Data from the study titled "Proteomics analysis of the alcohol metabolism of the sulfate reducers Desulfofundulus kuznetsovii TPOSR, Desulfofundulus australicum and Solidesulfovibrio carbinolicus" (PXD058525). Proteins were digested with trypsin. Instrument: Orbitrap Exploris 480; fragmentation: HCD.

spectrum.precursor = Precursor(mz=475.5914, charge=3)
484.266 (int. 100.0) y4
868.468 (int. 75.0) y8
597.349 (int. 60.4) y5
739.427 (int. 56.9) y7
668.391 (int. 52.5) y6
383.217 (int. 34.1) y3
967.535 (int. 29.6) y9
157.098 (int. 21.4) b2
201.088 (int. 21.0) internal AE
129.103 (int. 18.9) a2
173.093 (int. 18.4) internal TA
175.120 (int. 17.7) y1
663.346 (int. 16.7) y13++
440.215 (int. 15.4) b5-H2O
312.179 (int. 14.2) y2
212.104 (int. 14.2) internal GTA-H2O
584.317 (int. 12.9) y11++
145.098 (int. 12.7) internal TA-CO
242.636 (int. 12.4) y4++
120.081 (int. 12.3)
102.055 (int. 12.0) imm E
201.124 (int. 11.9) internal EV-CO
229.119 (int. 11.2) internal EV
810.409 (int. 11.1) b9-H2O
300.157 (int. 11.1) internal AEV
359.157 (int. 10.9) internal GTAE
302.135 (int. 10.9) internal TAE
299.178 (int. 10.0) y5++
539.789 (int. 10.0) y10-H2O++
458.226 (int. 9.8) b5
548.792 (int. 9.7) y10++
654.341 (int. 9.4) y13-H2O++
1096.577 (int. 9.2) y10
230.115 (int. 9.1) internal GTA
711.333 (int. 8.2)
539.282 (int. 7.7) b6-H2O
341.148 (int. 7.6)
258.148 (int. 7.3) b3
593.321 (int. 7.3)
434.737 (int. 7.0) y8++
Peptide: VGTAEVEAALTAHR
Confidence in the match: near certain
Mods: none; Backbone bonds with an ion: 13 of 13; Protein: Acetate--CoA ligase (acs, A0A4P6HQ74); Precursor neutral mass: 1423.752 Da